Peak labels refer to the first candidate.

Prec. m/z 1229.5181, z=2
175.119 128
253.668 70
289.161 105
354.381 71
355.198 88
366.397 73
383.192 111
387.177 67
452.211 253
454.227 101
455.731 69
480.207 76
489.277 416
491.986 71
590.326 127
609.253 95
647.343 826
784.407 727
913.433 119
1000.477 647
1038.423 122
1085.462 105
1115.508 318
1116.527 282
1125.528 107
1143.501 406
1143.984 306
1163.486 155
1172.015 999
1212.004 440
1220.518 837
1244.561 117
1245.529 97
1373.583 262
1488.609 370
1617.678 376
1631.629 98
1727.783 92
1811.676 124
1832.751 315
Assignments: 175.119: y1 | 289.161: y2 | 355.198: a4 | 383.192: b4 | 454.227: internal-PLNE | 480.207: b5-NH3 | 489.277: y4 | 590.326: y5 | 609.253: b6-NH3 | 647.343: y6 | 784.407: y7 | 913.433: y8 | 1000.477: y9 | 1038.423: y18^2+ | 1115.508: y10 | 1143.501: y20^2+ | 1163.486: y21-NH3^2+ | 1172.015: y21^2+ | 1220.518: parent-H2O^2+ | 1244.561: y11 | 1373.583: y12 | 1488.609: y13 | 1617.678: y14 | 1811.676: b16 | 1832.751: y16
Top candidate: N[+0.9840]GPLNESQEDEEDSEHGTSLNR
Confidence in the match: 0.99
Next best: none
Modifications: deamidation on N1 | Elemental formula: C96H148N30O46 | Explained intensity: 78% | Precursor neutral mass: 2457.022 Da | Order not fixed by the main ion series: P3-L4, N5-E6, S7-Q8, S19-L20

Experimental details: Origin (species): Homo sapiens. Experimental condition: material: peripheral blood mononuclear cell nuclear extract; treatment: none (nuclear proteome); extract: nuclear extract, FASP digest; method: label-free, SAX fractionation; fraction: SAX pH 3. The proteins underwent trypsin digestion. Dissociation method: HCD.